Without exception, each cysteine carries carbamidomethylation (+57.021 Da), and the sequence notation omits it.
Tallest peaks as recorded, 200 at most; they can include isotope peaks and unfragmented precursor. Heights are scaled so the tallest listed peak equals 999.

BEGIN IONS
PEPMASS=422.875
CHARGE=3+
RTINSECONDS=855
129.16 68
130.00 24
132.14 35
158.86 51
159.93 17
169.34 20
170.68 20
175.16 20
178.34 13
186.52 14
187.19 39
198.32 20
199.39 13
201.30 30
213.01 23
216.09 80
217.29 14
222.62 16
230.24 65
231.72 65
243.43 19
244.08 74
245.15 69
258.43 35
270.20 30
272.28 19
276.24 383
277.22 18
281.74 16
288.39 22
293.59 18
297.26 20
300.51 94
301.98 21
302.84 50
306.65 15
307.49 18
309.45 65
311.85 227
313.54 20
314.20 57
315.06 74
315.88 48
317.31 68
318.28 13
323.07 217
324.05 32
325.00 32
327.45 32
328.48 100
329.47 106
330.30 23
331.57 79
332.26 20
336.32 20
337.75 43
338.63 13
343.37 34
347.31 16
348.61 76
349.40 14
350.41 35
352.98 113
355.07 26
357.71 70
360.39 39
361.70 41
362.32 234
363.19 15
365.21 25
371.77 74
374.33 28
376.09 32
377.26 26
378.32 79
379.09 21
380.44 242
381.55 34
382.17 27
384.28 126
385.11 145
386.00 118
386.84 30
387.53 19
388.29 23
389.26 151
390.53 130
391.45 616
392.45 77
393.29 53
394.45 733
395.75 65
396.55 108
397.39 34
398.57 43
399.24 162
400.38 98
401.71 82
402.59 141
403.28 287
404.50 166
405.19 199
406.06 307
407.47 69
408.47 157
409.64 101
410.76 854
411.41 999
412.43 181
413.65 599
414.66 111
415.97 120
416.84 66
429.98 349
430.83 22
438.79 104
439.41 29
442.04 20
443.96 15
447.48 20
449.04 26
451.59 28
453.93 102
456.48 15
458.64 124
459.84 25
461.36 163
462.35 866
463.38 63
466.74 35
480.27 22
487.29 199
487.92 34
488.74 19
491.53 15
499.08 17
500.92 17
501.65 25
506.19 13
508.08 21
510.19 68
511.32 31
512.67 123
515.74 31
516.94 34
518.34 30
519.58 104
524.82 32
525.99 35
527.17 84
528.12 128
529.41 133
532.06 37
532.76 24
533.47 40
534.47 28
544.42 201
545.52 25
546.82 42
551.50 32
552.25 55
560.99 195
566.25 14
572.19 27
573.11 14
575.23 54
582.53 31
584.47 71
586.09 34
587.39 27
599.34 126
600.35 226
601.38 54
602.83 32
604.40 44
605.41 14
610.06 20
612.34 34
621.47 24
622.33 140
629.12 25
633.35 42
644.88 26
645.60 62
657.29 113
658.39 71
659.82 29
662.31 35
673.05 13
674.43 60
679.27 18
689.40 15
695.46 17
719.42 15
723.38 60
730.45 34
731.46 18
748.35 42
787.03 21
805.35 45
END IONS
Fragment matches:
276.24  y(2) +TR
391.45  y(3) +N(deam)
462.35  y(4) +A
622.33  y(5) +C
311.85  y(5)(2+)
723.38  y(6) +T
362.32  y(6)(2+)
519.58  y(9)(2+) +SLN
230.24  b(2) +KT
317.31  b(3) +S
544.42  b(5) +LN
403.28  b(7)(2+) +TC
438.79  b(8)(2+) +A
394.45  b(7)-H2O(2+)
429.98  b(8)-H2O(2+)
392.45  y(3)+i
463.38  y(4)+i
545.52  b(5)+i
Potential peptides:
1. KTSLNTCAN(deam)TR (0.98)
Mods: deamidation on N9 | Molecular formula: C49H87N17O20S | Calculated monoisotopic mass: 1265.6034 Da | Share of listed intensity explained: 27% | Order not fixed by the main ion series: K1-T2, L4-N5, T10-R11

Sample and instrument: The sample under study is from Verticillium longisporum. Conditions of this sample: strain: Vl43; material: culture supernatant (exoproteome); medium: simulated xylem medium; time: 4 days in test medium after 4 days pre-culture. Proteins were subjected to digestion with trypsin. Acquisition details: instrument LTQ Orbitrap Velos, fragmentation CID. Fragment m/z values are accurate only to about 0.5.